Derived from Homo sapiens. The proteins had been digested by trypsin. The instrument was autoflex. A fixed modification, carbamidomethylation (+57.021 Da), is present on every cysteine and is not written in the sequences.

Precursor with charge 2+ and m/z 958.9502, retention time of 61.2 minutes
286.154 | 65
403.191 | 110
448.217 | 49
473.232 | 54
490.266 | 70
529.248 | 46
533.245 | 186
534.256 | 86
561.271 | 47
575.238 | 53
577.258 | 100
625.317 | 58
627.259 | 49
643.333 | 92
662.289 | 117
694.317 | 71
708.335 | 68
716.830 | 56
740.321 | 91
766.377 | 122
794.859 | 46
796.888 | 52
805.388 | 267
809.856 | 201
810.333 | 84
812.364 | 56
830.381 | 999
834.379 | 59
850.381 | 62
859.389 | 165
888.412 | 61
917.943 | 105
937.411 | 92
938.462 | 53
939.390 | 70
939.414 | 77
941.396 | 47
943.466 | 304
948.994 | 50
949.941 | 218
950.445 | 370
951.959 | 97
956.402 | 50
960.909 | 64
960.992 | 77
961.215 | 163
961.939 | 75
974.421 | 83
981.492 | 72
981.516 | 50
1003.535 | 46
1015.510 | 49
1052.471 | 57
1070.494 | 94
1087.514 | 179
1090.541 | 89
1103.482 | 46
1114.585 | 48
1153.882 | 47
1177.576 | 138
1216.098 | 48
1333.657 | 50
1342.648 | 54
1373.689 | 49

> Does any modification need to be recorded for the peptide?
Yes, modified as follows: oxidation on M14.

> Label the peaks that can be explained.
448.22 [b4+], 533.25 [y5+], 577.26 [b5+], 662.29 [y6+], 740.32 [b6+], 766.38 [y8-CH4SO+], 810.33 [b7-NH3+], 812.36 [y8-H2O+], 830.38 [y8+], 850.38 [y15-H2O++], 859.39 [y15++], 943.47 [y9+], 949.94 [precursor-H2O++], 950.45 [precursor-NH3++], 956.40 [b8-H2O+], 974.42 [b8+], 1070.49 [b9-NH3+], 1087.51 [b9+], 1090.54 [y10+], 1177.58 [y11+]

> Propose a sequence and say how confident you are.
* QATFEYSFIPAEPM[Oxidation]GGR (confidence 90%)
* QATFEYSFIPAEP[Oxidation]MGGR (confidence 10%)
The fragments leave the site open.

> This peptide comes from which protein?
Translocon-associated protein subunit alpha (SSR1, P43307), residues 151 to 167.

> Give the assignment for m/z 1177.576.
The ion observed at m/z 1177.576 is y11+. It represents the last 11 residues (SFIPAEPMGGR), charge 1+.

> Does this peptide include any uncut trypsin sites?
No.

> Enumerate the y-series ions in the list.
y5, y6, y8, y9, y10, y11 and y15.